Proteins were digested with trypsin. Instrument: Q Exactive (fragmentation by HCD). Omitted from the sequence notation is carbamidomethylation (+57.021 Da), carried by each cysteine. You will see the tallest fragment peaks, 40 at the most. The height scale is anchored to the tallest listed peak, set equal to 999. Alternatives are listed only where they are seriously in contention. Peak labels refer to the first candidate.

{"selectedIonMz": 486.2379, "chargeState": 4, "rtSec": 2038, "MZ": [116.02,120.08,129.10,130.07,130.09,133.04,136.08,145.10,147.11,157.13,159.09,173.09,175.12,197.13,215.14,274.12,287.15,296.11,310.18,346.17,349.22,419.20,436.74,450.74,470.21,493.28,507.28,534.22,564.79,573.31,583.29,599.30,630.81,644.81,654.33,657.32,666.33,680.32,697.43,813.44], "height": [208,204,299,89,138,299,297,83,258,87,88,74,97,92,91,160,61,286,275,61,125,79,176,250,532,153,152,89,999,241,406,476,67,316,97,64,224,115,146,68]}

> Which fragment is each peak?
{"y1 +K": 147.11, "y2 +Y": 310.18, "y3 +C": 470.21, "y4 +I": 583.29, "y5 +A": 654.33, "b3 +FRD": 419.20, "b4 +D": 534.22, "b7++ +RPL": 450.74, "b8++ +I": 507.28, "b9++ +D": 564.79, "b10++ +C": 644.81, "b11++ +A": 680.32, "y1-H2O": 129.10, "y1-NH3": 130.09, "b2-NH3": 287.15, "internal-IC": 274.12, "imm(F)": 120.08, "imm(C(cam))": 133.04, "imm(Y)": 136.08}

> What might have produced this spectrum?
{"FRDDRPLIDCAICYK": "99%"}

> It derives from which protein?
Retinoic acid receptor responder protein 2 (LOC106590176, A0A1S3Q8W9), residues 95 to 109.

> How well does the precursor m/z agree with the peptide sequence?
The calculated m/z equals 486.2382; accordingly, the error equals -0.6 ppm.